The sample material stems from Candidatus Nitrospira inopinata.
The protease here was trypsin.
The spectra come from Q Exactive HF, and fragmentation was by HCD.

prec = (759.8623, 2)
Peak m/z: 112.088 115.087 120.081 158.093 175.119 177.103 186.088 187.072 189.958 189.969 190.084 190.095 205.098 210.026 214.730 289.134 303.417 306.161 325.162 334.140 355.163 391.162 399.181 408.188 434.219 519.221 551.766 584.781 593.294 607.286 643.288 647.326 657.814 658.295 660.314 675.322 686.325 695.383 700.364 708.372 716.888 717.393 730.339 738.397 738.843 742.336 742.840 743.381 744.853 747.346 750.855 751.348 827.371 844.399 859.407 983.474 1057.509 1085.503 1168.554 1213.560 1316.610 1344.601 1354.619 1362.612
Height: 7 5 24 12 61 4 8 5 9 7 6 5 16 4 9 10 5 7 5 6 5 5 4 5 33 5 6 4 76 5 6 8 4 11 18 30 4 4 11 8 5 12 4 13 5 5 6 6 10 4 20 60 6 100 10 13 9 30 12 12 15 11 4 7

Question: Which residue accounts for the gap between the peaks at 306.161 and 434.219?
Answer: The two peaks differ by 128.058; this matches glutamine (Q), residue mass 128.059.

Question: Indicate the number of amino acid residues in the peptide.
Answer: 13 residues in total.

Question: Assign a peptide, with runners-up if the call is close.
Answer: FGEGQRPSPEQMR
Estimated confidence: 99%

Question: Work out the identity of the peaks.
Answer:
112.088,imm. R-NH3
120.081,imm. F
158.093,y1-NH3
175.119,y1
177.103,a2
186.088,int. GQ
187.072,int. GE
205.098,b2
289.134,y2-NH3
306.161,y2
334.140,b3
355.163,int. PEQ
391.162,b4
434.219,y3
519.221,b5
584.781,y10-NH3++
593.294,y10++
607.286,b11++
643.288,y5-NH3
647.326,a6
657.814,y11++
658.295,b6-NH3
660.314,y5
675.322,b6
686.325,y12++
747.346,y6
750.855,prec-H2O++
751.348,prec-NH3++
827.371,y7-NH3
844.399,y7
859.407,b8
983.474,y8-NH3
1057.509,a10
1085.503,b10
1168.554,y10-NH3
1213.560,b11
1316.610,a12
1344.601,b12
1354.619,y12-NH3

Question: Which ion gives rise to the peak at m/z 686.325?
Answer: Assignment for m/z 686.325: y12++, i.e. the last 12 residues (GEGQRPSPEQMR), charge 2+.

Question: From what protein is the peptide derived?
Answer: DUF4168 domain-containing protein (NITINOP_3321, A0A0S4KVZ7), residues 53 to 65.

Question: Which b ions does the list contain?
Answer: b2, b3, b4, b5, b6, b8, b10, b11 and b12.